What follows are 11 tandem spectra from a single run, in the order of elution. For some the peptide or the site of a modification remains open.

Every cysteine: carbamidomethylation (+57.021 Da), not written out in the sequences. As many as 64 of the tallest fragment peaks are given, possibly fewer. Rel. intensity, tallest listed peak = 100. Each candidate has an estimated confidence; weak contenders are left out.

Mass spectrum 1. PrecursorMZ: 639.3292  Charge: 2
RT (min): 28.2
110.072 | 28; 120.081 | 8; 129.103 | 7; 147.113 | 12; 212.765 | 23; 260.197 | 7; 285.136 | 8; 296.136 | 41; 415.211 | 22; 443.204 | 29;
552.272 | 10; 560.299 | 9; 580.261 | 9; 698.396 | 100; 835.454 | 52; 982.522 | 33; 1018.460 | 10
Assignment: GTHFHPGVNVGR (0.90)
Formula: C56H84N20O15; Matched intensity: 85%; Measured neutral mass: 1276.644 Da; Order not shown by the fragments: G1-T2, P6-G11
Peak annotations: imm. H (110.072) | imm. F (120.081) | int(HF) (285.136) | b3 (296.136) | a4 (415.211) | b4 (443.204) | b11(2+) (552.272) | y10(2+) (560.299) | b5 (580.261) | y7 (698.396) | y8 (835.454) | y9 (982.522)

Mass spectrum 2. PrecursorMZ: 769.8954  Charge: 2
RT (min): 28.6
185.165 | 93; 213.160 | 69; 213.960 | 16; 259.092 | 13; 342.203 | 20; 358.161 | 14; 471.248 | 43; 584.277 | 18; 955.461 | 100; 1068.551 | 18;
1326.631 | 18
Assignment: LVEEIGEGKHAGQTA (0.90)
Formula: C65H107N19O24; Matched intensity: 96%; Measured neutral mass: 1537.776 Da; Order not shown by the fragments: L1-V2, G6-K9, H10-A15
Peak annotations: a2 (185.165) | b2 (213.160) | int(EE) (259.092) | b3 (342.203) | int(VEE) (358.161) | b4 (471.248) | y6 (584.277) | y10 (955.461) | y11 (1068.551) | y13 (1326.631)

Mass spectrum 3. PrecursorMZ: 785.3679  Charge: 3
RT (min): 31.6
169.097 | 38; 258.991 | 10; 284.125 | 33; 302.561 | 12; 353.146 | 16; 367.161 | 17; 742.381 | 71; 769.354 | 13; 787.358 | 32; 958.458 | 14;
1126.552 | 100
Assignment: QPASSGASTPADSAPASEPASAGSPR (0.60)
Measured neutral mass: 2353.082 Da
Peak annotations: int(PA) (169.097) | int(PAD) (284.125) | b4-NH3 (367.161) | y8 (742.381) | b9-H2O (769.354) | b9 (787.358) | y10 (958.458) | y12 (1126.552)

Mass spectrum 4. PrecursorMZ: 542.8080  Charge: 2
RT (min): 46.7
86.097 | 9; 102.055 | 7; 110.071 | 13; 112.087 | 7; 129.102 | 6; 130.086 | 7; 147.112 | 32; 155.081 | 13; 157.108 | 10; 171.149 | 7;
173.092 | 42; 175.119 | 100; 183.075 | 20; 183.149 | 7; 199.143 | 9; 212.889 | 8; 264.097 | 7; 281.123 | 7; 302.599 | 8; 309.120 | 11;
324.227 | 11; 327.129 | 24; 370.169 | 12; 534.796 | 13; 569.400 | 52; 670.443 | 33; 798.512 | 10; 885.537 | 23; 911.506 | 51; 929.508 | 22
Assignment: unknown
Measured neutral mass: 1083.601 Da

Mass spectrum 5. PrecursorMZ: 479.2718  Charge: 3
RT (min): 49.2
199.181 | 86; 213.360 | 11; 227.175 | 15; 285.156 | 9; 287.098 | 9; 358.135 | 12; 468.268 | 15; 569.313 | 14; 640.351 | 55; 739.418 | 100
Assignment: LLADNGIVATHGVR (0.90)
Formula: C62H106N20O19; Matched intensity: 97%; Measured neutral mass: 1434.794 Da; Order not shown by the fragments: A3-I7, H11-R14
Peak annotations: a2 (199.181) | b2 (227.175) | int(NGI) (285.156) | int(DNG) (287.098) | int(ADNG) (358.135) | y4 (468.268) | y5 (569.313) | y6 (640.351) | y7 (739.418)

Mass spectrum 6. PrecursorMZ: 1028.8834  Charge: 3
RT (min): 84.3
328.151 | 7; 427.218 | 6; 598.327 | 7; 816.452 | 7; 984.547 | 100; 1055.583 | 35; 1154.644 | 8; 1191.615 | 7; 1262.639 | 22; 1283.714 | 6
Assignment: ALRQEPPVANDAPTEVLEVAPAPTTVSVGR (0.90)
Formula: C134H222N38O45; Matched intensity: 100%; Measured neutral mass: 3083.628 Da; Order not shown by the fragments: A1-E5, P6-D11, P13-L17, P21-A22, P23-R30
Peak annotations: int(PTE) (328.151) | int(PTEV) (427.218) | b5 (598.327) | y8 (816.452) | y10 (984.547) | y11 (1055.583) | y12 (1154.644) | b11 (1191.615) | b12 (1262.639) | y13 (1283.714)

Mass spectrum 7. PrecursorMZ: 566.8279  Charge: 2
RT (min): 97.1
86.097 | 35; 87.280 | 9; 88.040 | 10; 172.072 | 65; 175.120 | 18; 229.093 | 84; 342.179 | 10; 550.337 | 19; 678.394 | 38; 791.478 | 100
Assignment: NGGILQYVLR (0.99)
Formula: C51H85N15O14; Matched intensity: 95%; Measured neutral mass: 1131.641 Da; Order not shown by the fragments: N1-G2, Y7-L9
Peak annotations: imm. L/I (86.097) | b2 (172.072) | y1 (175.120) | b3 (229.093) | b4 (342.179) | y4 (550.337) | y5 (678.394) | y6 (791.478)

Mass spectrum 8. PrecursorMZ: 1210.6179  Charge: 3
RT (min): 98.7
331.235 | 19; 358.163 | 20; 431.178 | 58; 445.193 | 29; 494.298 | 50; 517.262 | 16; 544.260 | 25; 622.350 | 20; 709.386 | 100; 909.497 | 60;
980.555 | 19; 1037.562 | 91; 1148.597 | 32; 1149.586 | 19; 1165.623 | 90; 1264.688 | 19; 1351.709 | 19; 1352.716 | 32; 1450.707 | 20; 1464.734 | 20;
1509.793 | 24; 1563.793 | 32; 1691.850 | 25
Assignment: VSDEIIADGAATHGLLGASVQDASSVQGATVSGAYIAK (0.90)
Formula: C155H253N43O57; Matched intensity: 90%; Measured neutral mass: 3628.832 Da; Order not shown by the fragments: V1-E4, I6-L15, G17-A18, S19-D22, A23-S24, T30-V31, G33-A34, I36-K38
Peak annotations: y3 (331.235) | int(DEI) (358.163) | b4 (431.178) | int(SDEI) (445.193) | y4 (494.298) | b5 (544.260) | y6 (622.350) | y7 (709.386) | y9 (909.497) | y10 (980.555) | y11 (1037.562) | y12-NH3 (1148.597) | y12 (1165.623) | y13 (1264.688) | y14 (1351.709) | b15 (1450.707) | y16 (1509.793) | b16 (1563.793) | b18 (1691.850)

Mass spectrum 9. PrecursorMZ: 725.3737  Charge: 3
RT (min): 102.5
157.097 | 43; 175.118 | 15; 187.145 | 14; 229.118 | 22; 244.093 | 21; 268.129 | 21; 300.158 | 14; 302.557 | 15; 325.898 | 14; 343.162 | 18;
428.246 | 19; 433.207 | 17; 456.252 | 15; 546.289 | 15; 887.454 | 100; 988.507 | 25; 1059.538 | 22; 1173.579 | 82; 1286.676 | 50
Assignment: GVLDAPSTFINATPHMTFVR (0.90)
Formula: C98H152N26O28S; Matched intensity: 72%; Measured neutral mass: 2173.099 Da; Order not shown by the fragments: G1-V2, L3-F9, P14-V19
Peak annotations: b2 (157.097) | y1 (175.118) | int(LD) (229.118) | int(PSTF) (433.207) | int(PSTFI) (546.289) | y7 (887.454) | y8 (988.507) | y9 (1059.538) | y10 (1173.579) | y11 (1286.676)

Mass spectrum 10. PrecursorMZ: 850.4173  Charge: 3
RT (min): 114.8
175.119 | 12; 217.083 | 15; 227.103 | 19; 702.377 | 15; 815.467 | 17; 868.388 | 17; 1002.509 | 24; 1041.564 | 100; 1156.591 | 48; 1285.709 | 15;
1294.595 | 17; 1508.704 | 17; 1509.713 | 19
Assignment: TDRYFNAPLSEVDPEIAEVLDR (0.90)
Formula: C112H173N29O39; Matched intensity: 88%; Measured neutral mass: 2548.230 Da; Order not shown by the fragments: T1-D2, R3-A7, P8-E11, P14-E15, A17-D21
Peak annotations: y1 (175.119) | b2 (217.083) | int(PE) (227.103) | y6 (702.377) | y7 (815.467) | b7 (868.388) | y9 (1041.564) | y10 (1156.591) | b11 (1294.595) | b13 (1508.704) | b13 isotope (1509.713)

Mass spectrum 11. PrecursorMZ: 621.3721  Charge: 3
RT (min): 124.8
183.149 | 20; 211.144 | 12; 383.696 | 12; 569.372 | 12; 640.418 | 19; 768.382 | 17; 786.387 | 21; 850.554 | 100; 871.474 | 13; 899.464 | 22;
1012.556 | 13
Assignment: RWDNLTILPIAPLLAR (0.90)
Formula: C87H144N24O21; Matched intensity: 95%; Measured neutral mass: 1861.094 Da; Order not shown by the fragments: R1-T6, P9-I10, P12-R16
Peak annotations: int(LP-CO) (183.149) | int(LP) (211.144) | y5 (569.372) | y6 (640.418) | b6-H2O (768.382) | b6 (786.387) | y8 (850.554) | a7 (871.474) | b7 (899.464) | b8 (1012.556)

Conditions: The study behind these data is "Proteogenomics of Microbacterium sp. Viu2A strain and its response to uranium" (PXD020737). The sample was sourced from Microbacterium sp. Sample conditions: strain: Viu2A. The digestion used trypsin. The mass spectrometer was Q Exactive HF.